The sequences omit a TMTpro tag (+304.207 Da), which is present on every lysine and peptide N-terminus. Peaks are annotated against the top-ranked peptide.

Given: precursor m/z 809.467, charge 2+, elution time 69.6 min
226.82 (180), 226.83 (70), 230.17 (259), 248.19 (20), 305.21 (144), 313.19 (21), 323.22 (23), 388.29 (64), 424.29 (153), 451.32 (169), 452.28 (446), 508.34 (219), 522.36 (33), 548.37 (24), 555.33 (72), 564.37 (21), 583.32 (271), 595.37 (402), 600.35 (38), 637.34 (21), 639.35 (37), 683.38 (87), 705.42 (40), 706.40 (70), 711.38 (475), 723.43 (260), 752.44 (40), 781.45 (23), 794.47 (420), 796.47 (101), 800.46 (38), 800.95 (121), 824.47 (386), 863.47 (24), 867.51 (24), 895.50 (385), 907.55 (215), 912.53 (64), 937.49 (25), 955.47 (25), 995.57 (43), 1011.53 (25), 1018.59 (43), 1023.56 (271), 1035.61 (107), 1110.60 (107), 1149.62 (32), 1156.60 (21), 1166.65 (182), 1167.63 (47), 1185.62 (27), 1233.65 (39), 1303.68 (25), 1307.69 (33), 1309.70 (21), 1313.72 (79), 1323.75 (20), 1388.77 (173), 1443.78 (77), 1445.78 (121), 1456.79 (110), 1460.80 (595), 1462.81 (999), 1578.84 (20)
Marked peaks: 451.32 = y(1); 508.34 = y(2); 595.37 = y(3); 723.43 = y(4); 794.47 = y(5); 907.55 = y(6); 1035.61 = y(7); 1166.65 = y(8); 452.28 = b(1); 583.32 = b(2); 711.38 = b(3); 824.47 = b(4); 895.50 = b(5); 1023.56 = b(6); 1110.60 = b(7); 705.42 = y(4)-H2O; 706.40 = y(4)-NH3; 1018.59 = y(7)-NH3; 424.29 = a(1); 555.33 = a(2); 683.38 = a(3); 796.47 = a(4); 867.51 = a(5); 995.57 = a(6); 800.46 = p-H2O++; 800.95 = p-NH3++; 313.19 = internal-QLA; 305.21 = whole tag
Potential peptides:
1. FMQLAQSGK: 99%
Chemical formula: C60[13C]14H122N14[15N]4O19S | Monoisotopic mass: 1616.9205 Da | Intensity explained: 60% | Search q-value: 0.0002 | From protein: Uncharacterized protein (Bd0401, Q6MQQ9) | Position in protein: 291-299 | Protein's organism: Bdellovibrio bacteriovorus | Precursor neutral mass: 1616.919 Da

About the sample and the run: Origin (species): Bdellovibrio bacteriovorus HD100. The sample: strain: HD100 and K-12 MG1655; material: cell pellet; genotype: wild type; medium: Ca/HEPES buffer. Digest: trypsin. Analysis was carried out on Orbitrap Fusion Lumos.